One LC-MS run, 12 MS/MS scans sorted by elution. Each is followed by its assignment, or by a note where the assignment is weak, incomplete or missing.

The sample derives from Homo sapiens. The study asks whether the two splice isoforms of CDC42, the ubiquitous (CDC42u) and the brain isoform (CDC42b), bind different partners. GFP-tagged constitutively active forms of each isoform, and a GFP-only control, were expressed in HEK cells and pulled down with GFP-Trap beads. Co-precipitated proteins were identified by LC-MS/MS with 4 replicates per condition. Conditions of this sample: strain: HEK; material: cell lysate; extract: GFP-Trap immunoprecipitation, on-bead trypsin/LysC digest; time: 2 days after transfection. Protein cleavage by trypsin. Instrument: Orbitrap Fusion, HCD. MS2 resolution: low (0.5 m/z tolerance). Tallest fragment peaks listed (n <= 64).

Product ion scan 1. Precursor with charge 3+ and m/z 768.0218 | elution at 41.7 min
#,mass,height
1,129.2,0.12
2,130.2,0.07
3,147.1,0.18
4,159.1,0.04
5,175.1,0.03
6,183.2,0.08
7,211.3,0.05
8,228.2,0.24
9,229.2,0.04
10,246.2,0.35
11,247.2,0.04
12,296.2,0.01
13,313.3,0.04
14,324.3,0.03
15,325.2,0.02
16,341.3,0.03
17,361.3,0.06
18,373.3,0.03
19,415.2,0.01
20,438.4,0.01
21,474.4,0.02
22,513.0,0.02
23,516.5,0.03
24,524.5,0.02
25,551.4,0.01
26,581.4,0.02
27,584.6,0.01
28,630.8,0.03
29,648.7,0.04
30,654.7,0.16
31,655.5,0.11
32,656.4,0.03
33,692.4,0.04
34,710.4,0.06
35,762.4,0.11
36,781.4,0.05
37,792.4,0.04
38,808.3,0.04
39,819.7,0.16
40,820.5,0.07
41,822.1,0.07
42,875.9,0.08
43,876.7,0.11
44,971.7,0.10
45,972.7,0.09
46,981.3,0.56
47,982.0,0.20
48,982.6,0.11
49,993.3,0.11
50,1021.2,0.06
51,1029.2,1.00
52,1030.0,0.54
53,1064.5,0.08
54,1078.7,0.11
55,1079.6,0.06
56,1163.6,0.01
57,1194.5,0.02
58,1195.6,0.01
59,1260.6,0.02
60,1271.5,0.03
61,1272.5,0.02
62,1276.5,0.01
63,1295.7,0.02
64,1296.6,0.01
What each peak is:
147.1: y1 +K
246.2: y2 +V
361.3: y3 +D
474.4: y4 +L
516.5: y8(2+)
211.3: b3(2+) +RYT
710.4: b6 +CGE
781.4: b7 +A
993.3: b9 +PD
1271.5: b11 +YD
822.1: b14(2+) +RSQ
971.7: b16(2+) +WL
1029.2: b17(2+) +D
1078.7: b18(2+) +V
228.2: y2-H2O
1064.5: y18-H2O(2+)
129.2: a1
762.4: precursor-H2O(3+)
159.1: immonium W
1272.5: b11 13C
Leading candidate: RYTCGEAPDYDRSQWLDVK, 90%

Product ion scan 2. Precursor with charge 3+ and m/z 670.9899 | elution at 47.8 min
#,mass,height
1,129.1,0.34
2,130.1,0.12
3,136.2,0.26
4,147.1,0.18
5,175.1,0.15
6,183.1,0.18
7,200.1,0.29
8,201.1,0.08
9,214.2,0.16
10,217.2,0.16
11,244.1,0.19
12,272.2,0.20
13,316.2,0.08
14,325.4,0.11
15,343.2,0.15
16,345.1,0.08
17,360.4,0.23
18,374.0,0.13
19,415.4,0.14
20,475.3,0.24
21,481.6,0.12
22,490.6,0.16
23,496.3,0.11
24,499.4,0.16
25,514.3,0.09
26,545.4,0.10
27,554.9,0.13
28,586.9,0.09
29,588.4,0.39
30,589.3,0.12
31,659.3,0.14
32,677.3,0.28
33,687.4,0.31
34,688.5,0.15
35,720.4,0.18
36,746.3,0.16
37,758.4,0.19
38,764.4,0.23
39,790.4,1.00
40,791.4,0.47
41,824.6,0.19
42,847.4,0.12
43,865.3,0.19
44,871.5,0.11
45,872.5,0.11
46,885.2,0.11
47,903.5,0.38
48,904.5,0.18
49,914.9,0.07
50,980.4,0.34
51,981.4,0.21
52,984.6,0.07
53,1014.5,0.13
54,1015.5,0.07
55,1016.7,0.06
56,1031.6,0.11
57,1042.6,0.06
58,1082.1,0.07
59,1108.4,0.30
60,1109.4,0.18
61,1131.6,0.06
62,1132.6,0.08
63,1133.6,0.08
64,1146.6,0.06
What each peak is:
147.1: y1 +K
360.4: y3 +NV
475.3: y4 +D
588.4: y5 +L
687.4: y6 +V
790.4: y7 +C
903.5: y8 +L
1031.6: y9 +Q
1146.6: y10 +D
343.2: b3 +EGR
514.3: b5 +GN
677.3: b6 +Y
764.4: b7 +S
865.3: b8 +T
980.4: b9 +D
490.6: b9(2+)
1108.4: b10 +Q
554.9: b10(2+)
129.1: y1-H2O
1014.5: y9-NH3
496.3: b5-H2O
746.3: b7-H2O
847.4: b8-H2O
136.2: immonium Y
589.3: y5 13C
688.5: y6 13C
791.4: y7 13C
904.5: y8 13C
981.4: b9 13C
1015.5: y9-NH3 13C
1109.4: b10 13C
Leading candidate: EGRGNYSTDQLCVLDNVK, 90%

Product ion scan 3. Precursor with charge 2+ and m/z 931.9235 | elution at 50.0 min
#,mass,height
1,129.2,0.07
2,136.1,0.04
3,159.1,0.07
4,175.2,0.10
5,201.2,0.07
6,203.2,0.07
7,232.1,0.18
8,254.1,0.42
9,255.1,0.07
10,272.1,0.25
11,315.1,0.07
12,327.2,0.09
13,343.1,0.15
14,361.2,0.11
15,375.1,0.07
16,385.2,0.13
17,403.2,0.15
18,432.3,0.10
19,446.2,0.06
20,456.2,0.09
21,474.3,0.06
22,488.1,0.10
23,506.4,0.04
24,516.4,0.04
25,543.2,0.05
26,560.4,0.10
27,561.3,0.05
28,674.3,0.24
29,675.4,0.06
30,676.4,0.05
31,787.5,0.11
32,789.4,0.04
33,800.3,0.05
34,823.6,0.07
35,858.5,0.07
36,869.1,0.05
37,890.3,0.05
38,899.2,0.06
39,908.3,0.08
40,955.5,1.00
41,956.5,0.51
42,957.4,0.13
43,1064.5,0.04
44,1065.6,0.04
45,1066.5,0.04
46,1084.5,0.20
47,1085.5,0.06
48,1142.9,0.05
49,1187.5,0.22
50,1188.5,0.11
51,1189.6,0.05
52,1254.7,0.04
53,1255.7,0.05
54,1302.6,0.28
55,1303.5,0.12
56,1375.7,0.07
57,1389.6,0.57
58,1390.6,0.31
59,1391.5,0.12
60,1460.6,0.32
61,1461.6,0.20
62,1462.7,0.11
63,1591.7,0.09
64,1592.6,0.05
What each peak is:
175.2: y1 +R
232.1: y2 +G
361.2: y3 +E
432.3: y4 +A
560.4: y5 +Q
674.3: y6 +N
858.5: y8 +AL
955.5: y9 +P
1084.5: y10 +E
1187.5: y11 +C
1302.6: y12 +D
1389.6: y13 +S
1460.6: y14 +A
1591.7: y15 +M
159.1: b2 +AS
272.1: b3 +I
403.2: b4 +M
474.3: b5 +A
908.3: b9
343.1: y3-H2O
254.1: b3-H2O
385.2: b4-H2O
456.2: b5-H2O
890.3: b9-H2O
375.1: a4
446.2: a5
787.5: y7 or y15-H2O(2+)
675.4: y6 13C
956.5: y9 13C
1085.5: y10 13C
1188.5: y11 13C
1390.6: y13 13C
1461.6: y14 13C
1592.6: y15 13C
Leading candidate: ASIMASDCEPALNQAEGR, 90%

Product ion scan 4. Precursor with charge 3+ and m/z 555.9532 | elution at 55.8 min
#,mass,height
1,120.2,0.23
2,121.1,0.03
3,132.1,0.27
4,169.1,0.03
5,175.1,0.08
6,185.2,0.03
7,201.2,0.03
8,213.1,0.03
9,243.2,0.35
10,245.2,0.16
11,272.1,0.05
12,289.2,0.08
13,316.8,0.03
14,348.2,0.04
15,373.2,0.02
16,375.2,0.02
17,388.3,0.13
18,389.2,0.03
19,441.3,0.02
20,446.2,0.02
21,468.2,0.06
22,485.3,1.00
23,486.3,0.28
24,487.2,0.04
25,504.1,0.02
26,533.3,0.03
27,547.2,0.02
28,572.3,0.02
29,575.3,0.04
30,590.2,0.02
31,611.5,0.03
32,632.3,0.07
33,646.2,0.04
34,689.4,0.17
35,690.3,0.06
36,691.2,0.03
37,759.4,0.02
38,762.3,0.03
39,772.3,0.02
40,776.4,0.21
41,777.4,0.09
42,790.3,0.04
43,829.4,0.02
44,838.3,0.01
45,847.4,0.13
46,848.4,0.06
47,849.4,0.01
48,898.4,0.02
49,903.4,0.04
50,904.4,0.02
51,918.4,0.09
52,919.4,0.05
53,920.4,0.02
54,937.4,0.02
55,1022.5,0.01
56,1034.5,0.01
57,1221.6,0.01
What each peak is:
175.1: y1 +R
289.2: y5(2+)
762.3: y7 +NA
201.2: b2 +IS
485.3: b4 +RQ
243.2: b4(2+)
776.4: b6 +QY
245.2: y2-NH3
468.2: b4-NH3
759.4: b6-NH3
486.3: b4 13C
777.4: b6 13C
Leading candidate: ISRQQYQNALMASR, 80%; something else, 20%

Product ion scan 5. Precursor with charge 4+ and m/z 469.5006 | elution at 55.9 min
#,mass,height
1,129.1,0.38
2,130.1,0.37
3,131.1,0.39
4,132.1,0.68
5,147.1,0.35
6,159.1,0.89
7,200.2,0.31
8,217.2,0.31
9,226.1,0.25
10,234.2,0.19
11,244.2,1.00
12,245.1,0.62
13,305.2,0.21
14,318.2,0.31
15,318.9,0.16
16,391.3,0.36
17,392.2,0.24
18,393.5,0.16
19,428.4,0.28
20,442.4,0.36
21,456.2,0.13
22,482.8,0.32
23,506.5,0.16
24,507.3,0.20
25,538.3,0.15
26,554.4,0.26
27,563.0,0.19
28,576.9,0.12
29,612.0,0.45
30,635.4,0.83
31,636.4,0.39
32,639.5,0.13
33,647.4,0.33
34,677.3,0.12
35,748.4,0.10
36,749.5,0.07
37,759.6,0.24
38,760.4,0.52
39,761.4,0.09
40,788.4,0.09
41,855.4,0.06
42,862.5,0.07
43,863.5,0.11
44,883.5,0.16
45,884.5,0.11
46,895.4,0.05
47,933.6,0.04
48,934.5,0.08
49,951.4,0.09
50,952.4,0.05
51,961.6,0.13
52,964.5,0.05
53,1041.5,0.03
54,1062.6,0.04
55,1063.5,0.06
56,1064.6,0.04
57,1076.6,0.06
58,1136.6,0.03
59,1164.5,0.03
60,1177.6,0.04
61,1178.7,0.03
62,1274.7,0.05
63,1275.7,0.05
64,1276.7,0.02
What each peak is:
147.1: y1 +K
244.2: y2 +P
391.3: y3 +F
538.3: y4 +F
635.4: y5 +P
318.2: y5(2+)
748.4: y6 +L
934.5: y7 +W
1062.6: y8 +K
1177.6: y9 +D
393.5: y9(3+)
759.6: y12(2+) +PDK
200.2: b2 +AQ
129.1: y1-H2O
226.1: y2-H2O
612.0: b11-H2O(2+)
159.1: immonium W
636.4: y5 13C
1178.7: y9 13C
Leading candidate: AQSAPDKDKWLPFFPK, 99%

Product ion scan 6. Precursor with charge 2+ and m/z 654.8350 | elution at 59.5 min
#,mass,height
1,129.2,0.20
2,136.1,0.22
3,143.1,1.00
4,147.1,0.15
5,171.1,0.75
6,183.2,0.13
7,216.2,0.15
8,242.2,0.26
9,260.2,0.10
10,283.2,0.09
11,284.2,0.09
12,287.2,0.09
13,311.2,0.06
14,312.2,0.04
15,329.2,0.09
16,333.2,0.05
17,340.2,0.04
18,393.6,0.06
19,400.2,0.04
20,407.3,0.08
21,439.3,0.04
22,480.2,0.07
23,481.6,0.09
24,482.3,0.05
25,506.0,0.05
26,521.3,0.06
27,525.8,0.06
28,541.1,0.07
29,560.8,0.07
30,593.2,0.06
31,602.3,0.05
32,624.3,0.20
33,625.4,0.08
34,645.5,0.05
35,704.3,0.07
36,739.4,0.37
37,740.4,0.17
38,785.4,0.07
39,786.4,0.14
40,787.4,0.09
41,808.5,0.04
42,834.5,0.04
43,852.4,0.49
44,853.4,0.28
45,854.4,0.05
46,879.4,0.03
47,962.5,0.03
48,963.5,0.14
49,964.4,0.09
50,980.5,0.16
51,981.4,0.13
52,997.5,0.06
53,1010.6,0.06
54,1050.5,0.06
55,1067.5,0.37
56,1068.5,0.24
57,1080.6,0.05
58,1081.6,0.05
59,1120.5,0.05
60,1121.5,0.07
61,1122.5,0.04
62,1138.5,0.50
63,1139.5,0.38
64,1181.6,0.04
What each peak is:
147.1: y1 +K
260.2: y2 +L
407.3: y3 +F
521.3: y4 +N
624.3: y5 +C
739.4: y6 +D
852.4: y7 +L
980.5: y8 +Q
1067.5: y9 +S
1138.5: y10 +A
171.1: b2 +AV
242.2: b3 +A
329.2: b4 +S
129.2: y1-H2O
834.5: y7-H2O
962.5: y8-H2O
963.5: y8-NH3
1050.5: y9-NH3
1120.5: y10-H2O
1121.5: y10-NH3
560.8: y10-H2O(2+)
311.2: b4-H2O
439.3: b5-H2O
143.1: a2
625.4: y5 13C
740.4: y6 13C
853.4: y7 13C
964.4: y8-NH3 13C
1068.5: y9 13C
1122.5: y10-NH3 13C
1139.5: y10 13C
Leading candidate: AVASQLDCNFLK, 90%

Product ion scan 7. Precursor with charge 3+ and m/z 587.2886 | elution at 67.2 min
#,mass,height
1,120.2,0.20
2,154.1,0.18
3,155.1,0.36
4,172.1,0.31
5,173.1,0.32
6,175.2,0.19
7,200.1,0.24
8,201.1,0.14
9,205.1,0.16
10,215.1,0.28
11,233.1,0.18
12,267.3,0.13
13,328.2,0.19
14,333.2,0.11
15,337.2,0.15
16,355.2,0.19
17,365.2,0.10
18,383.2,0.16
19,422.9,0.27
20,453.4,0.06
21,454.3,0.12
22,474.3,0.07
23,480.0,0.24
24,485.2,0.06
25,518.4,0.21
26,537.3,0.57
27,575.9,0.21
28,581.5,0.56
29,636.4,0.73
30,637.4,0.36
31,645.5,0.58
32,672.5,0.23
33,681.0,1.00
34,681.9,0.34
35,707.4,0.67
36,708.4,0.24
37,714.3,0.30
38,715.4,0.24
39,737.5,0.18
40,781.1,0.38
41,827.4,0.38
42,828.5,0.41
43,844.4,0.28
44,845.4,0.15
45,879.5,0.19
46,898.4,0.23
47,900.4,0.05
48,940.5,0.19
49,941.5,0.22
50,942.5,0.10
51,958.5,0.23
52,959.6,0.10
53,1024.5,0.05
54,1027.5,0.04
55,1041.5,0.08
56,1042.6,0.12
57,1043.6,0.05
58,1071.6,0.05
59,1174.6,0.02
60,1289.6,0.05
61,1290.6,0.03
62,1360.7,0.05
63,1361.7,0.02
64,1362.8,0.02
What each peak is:
175.2: y1 +R
333.2: y3 +AS
537.3: y5 +GF
636.4: y6 +V
707.4: y7 +A
844.4: y8 +H
422.9: y8(2+)
958.5: y9 +N
480.0: y9(2+)
1071.6: y10 +L
1174.6: y11 +C
1289.6: y12 +D
645.5: y12(2+)
1360.7: y13 +A
681.0: y13(2+)
737.5: y14(2+) +L
781.1: y15(2+) +S
200.1: b2 +QA
714.3: b14(2+)
827.4: y8-NH3
940.5: y9-H2O
941.5: y9-NH3
383.2: b4-NH3
453.4: b5-H2O
898.4: b9-H2O
518.4: b10-H2O(2+)
172.1: a2
454.3: b5-NH3 or y13(3+)
581.5: precursor-H2O(3+)
120.2: immonium F
637.4: y6 13C
708.4: y7 13C
845.4: y8 13C
942.5: y9-NH3 13C
959.6: y9 13C
1290.6: y12 13C
1361.7: y13 13C
Leading candidate: QASLADCLNHAVGFASR, 90%

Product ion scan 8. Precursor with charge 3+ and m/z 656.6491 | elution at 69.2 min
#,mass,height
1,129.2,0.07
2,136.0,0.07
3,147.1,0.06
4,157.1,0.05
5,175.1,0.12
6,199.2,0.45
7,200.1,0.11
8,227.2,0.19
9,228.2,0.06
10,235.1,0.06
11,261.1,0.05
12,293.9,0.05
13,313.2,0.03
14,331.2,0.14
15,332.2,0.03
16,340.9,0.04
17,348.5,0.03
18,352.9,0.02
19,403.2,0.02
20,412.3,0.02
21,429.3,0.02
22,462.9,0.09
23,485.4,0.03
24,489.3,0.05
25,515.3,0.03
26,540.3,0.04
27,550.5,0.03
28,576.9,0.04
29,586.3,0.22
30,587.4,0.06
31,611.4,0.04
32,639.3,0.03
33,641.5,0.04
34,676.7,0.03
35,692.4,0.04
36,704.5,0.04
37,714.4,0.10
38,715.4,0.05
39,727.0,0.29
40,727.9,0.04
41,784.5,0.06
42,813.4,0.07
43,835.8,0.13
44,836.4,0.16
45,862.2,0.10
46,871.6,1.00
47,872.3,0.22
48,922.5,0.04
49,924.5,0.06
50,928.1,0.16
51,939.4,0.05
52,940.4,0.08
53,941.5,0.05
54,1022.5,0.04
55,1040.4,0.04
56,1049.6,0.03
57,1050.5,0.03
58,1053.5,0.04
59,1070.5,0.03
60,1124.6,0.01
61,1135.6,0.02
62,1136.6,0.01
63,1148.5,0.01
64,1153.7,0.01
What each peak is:
175.1: y1 +R
331.2: y2 +R
692.4: y5 +FVD
412.3: y6(2+) +M
924.5: y7 +T
462.9: y7(2+)
576.9: y9(2+) +ID
641.5: y10(2+) +E
727.0: y12(2+) +GN
784.5: y13(2+) +D
835.8: y14(2+) +C
871.6: y15(2+) +A
928.1: y16(2+) +L
227.2: b2 +LL
313.2: y2-H2O
199.2: a2
Leading candidate: LLACDGNEIDTMFVDRR, 90%

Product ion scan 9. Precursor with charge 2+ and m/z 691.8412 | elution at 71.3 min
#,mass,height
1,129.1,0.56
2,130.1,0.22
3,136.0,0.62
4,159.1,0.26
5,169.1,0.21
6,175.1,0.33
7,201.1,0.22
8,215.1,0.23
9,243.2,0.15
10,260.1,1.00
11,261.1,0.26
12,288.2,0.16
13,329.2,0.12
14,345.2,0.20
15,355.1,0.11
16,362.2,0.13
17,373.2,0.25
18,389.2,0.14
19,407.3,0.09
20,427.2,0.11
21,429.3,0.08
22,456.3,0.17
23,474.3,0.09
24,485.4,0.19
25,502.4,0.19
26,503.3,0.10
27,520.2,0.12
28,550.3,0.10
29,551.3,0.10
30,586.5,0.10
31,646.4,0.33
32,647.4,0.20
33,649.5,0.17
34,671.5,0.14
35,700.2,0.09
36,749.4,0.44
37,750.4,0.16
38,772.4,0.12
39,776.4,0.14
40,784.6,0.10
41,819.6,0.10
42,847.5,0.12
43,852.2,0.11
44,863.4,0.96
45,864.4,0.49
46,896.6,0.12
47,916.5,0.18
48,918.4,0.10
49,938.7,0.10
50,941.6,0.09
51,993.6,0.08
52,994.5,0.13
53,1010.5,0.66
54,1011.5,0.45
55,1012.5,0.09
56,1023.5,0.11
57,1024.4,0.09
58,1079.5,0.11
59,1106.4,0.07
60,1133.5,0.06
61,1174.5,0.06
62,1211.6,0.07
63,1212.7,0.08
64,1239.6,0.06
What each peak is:
175.1: y1 +R
288.2: y2 +I
389.2: y3 +T
502.4: y4 +L
646.4: y6 +GS
749.4: y7 +C
863.4: y8 +N
1010.5: y9 +F
260.1: b3 +SGD
373.2: b4 +L
520.2: b5 +F
994.5: b10
1106.4: y10-NH3
355.1: b4-H2O
345.2: a4
750.4: y7 13C
864.4: y8 13C
1011.5: y9 13C
Leading candidate: SGDLFNCGSLTIR, 90%

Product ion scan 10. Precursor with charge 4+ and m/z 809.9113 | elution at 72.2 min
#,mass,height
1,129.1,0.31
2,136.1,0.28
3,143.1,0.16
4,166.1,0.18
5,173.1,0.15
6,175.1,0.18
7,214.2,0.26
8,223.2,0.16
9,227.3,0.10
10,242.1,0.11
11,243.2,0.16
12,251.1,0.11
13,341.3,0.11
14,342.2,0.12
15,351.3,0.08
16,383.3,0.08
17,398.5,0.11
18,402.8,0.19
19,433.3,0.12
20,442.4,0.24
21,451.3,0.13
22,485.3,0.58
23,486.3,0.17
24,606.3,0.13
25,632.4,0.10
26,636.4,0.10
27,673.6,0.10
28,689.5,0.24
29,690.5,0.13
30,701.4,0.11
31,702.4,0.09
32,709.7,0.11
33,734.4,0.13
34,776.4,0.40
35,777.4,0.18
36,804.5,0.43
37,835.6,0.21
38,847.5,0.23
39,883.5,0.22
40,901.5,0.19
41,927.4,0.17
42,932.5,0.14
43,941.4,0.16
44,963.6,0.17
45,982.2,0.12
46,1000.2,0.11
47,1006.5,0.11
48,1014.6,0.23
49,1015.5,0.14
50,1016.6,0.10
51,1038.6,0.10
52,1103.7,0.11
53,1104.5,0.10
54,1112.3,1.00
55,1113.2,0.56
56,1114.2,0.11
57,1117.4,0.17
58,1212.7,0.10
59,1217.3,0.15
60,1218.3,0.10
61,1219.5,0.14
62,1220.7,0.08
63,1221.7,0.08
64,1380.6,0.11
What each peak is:
175.1: y1 +R
636.4: y6
804.5: y8 +PA
402.8: y8(2+)
709.7: y20(3+)
1112.3: y21(2+) +P
341.3: b3 +RSP
701.4: b7
351.3: b7(2+)
901.5: b9 +LS
451.3: b9(2+)
1014.6: b10 +L
1117.4: b21(2+)
1217.3: b23(2+) +LS
689.5: y7-H2O
883.5: b9-H2O
129.1: a1
963.6: y18(2+) or b28(3+)
136.1: immonium Y
690.5: y7-H2O 13C
1015.5: b10 13C
Leading candidate: RSPSTATLSLPSLEAYRDPSCLSPASSLSSR, 90%

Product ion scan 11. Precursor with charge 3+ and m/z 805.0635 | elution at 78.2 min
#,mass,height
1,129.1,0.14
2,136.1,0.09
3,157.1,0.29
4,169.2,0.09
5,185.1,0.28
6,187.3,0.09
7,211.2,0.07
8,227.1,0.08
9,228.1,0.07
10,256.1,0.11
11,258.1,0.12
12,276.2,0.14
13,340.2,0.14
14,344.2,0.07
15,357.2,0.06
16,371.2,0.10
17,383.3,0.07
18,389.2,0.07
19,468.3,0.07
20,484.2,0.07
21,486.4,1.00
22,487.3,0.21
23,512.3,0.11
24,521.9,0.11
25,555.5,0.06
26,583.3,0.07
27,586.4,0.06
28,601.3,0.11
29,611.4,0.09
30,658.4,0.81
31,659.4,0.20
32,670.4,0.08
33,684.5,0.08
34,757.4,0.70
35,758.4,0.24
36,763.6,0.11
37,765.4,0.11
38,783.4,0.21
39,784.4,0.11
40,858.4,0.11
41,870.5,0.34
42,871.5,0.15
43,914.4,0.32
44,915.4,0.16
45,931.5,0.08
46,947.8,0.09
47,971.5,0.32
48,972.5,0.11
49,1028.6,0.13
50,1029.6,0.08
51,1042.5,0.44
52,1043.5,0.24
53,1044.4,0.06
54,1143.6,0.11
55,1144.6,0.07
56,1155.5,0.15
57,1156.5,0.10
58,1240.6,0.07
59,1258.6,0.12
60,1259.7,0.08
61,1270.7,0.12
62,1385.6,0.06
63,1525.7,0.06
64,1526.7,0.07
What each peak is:
276.2: y2 +EK
389.2: y3 +L
486.4: y4 +P
601.3: y5 +D
658.4: y6 +G
757.4: y7 +V
870.5: y8 +L
971.5: y9 +T
1028.6: y10 +G
1143.6: y11 +D
1258.6: y12 +D
185.1: b2 +AL
256.1: b3 +A
670.4: b7
783.4: b8 +L
914.4: b9 +M
1042.5: b10 +Q
521.9: b10(2+)
1155.5: b11 +L
1270.7: b12 +D
1385.6: b13 +D
129.1: y1-H2O
258.1: y2-H2O
371.2: y3-H2O
468.3: y4-H2O
1240.6: y12-H2O
765.4: b8-H2O
684.5: b13-H2O(2+)
1525.7: b15-H2O
1526.7: b15-NH3
763.6: b15-H2O(2+)
157.1: a2
487.3: y4 13C
659.4: y6 13C
758.4: y7 13C
784.4: b8 13C
871.5: y8 13C
915.4: b9 13C
972.5: y9 13C
1029.6: y10 13C
1043.5: b10 13C
1144.6: y11 13C
1156.5: b11 13C
1259.7: y12 13C
Leading candidate: ALASCHSLMQLDDGTLVGDPLEK, 90%

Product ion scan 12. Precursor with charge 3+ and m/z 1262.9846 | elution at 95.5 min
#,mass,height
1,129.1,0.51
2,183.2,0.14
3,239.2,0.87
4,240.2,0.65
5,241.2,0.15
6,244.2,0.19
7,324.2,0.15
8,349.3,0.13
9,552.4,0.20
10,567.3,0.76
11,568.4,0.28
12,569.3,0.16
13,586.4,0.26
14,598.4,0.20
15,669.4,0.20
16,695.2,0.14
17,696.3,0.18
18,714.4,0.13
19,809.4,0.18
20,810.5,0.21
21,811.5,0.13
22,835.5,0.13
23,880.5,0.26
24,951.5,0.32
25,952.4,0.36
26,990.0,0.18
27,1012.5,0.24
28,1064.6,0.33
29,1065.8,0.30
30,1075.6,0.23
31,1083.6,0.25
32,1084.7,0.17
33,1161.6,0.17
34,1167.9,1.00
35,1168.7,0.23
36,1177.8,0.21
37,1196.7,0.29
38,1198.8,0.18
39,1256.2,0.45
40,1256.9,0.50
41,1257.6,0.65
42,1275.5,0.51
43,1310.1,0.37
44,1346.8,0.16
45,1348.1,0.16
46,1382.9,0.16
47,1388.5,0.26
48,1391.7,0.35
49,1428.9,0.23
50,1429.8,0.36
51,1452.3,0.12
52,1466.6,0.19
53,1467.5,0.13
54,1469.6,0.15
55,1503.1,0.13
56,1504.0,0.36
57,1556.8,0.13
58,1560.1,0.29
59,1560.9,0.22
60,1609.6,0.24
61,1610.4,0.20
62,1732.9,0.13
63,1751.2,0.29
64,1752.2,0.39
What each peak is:
598.4: y5
810.5: y7 +VI
1012.5: y9 +SD
1083.6: y10 +A
1196.7: y11 +L
1382.9: y13 +SV
1469.6: y14 +S
1503.1: y27(2+)
1560.1: y28(2+) +I
1609.6: y29(2+) +V
1751.2: y32(2+) +PSV
1167.9: y32(3+)
669.4: b7
1388.5: b26(2+)
129.1: y1-H2O
1256.9: precursor-H2O(3+)
811.5: y7 13C
1084.7: y10 13C
Leading candidate: ASQPSVVISQVIDMRDEEFSVSSVLASDVIHASRK, 90%